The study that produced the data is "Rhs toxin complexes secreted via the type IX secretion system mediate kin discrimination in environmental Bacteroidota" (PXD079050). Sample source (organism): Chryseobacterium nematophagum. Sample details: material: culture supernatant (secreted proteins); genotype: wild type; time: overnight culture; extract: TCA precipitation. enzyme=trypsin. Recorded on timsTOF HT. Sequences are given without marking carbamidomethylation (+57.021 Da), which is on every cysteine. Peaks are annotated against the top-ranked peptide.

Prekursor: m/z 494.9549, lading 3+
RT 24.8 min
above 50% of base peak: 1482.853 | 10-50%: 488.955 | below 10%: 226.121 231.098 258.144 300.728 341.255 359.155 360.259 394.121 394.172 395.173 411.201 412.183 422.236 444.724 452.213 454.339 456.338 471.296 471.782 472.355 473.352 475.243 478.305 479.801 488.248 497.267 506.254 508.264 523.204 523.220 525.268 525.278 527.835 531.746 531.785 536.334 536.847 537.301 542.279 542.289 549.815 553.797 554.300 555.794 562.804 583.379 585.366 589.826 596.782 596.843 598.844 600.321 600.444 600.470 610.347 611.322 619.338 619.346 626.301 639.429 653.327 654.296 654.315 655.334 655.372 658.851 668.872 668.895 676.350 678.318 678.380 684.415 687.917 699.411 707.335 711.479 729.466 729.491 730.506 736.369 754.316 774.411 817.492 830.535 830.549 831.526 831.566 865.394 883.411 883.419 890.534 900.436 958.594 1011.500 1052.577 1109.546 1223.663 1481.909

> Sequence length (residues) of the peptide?
Residue count: 13.

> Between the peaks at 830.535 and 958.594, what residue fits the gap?
Gap of 128.059 observed, consistent with residue mass 128.059 for glutamine (Q).

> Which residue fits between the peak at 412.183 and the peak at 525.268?
The step is 113.085; leucine or isoleucine (L/I) has residue mass 113.084 and matches it.

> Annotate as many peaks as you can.
y5²⁺ at 300.728 | y3-H2O at 341.255 | QTE internal at 359.155 | b4-H2O at 394.172 | b4 at 412.183 | y4-H2O at 454.339 | y8-NH3²⁺ at 471.296 | y4 at 472.355 | y8²⁺ at 479.801 | prec-H2O³⁺ at 488.955 | b9²⁺ at 506.254 | b5 at 525.268 | y9-NH3²⁺ at 527.835 | y9²⁺ at 536.334 | b10-H2O²⁺ at 553.797 | b10²⁺ at 562.804 | y5 at 600.444 | b11-H2O²⁺ at 610.347 | b11²⁺ at 619.346 | b6 at 653.327 | b12²⁺ at 668.872 | y6-H2O at 711.479 | y6 at 729.491 | b7-H2O at 736.369 | y7 at 830.535 | b8-H2O at 865.394 | b8 at 883.419 | y8 at 958.594 | b9 at 1011.500 | prec at 1482.853

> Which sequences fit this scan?
* [-17.0265]-QGDKIQTEKLIVK: 99%

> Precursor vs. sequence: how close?
Computed m/z 494.9557, giving -1.7 ppm error.